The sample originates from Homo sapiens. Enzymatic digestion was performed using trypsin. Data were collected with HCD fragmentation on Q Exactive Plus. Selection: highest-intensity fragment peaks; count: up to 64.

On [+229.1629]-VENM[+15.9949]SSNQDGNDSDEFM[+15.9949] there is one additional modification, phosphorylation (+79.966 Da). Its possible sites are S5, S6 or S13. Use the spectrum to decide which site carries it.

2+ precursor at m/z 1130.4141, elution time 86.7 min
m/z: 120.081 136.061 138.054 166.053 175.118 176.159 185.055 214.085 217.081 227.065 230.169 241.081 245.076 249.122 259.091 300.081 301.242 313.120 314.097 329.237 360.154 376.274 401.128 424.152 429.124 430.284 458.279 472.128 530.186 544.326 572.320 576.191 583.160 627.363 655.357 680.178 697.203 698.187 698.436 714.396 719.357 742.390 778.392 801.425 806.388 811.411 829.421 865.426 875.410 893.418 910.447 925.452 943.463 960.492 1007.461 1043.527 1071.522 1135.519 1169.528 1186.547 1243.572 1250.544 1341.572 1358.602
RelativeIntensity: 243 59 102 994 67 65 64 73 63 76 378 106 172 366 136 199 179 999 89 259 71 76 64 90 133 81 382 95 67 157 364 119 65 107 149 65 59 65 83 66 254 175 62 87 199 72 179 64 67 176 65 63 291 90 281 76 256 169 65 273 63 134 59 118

The modification is placed on S13, which gives [+229.1629]-VENM[+15.9949]SSNQDGNDS[+79.9663]DEFM[+15.9949]. b6 at 893.418, b7 at 1007.461 and b8 at 1135.519 can be explained by S13 but not by S6. S13 accounts for b5 at 806.388, b6 at 893.418 and b7 at 1007.461, which S5 cannot do.

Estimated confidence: very high
Fragment ions: 313.120 (y2) | 166.053 (y1) | 458.279 (b2) | 230.169 (tag ion) | 249.122 (y2-CH4SO) | 572.320 (b3) | 943.463 (b7-CH4SO) | 1007.461 (b7) | 1186.547 (b9-CH4SO) | 329.237 (b1) | 1071.522 (b8-CH4SO) | 719.357 (b4) | 120.081 (imm(F)) | 806.388 (b5) | 301.242 (a1) | 829.421 (b6-CH4SO) | 893.418 (b6) | 742.390 (b5-CH4SO) | 245.076 (internal DE) | 1135.519 (b8) | 544.326 (a3) | 655.357 (b4-CH4SO) | 1250.544 (b9) | 424.152 (y3-H2O) | 430.284 (a2) | 227.065 (internal DE-H2O) | 875.410 (b6-H2O) | 865.426 (a6) | 1243.572 (b10-CH4SO) | 217.081 (internal DE-CO) | 778.392 (a5)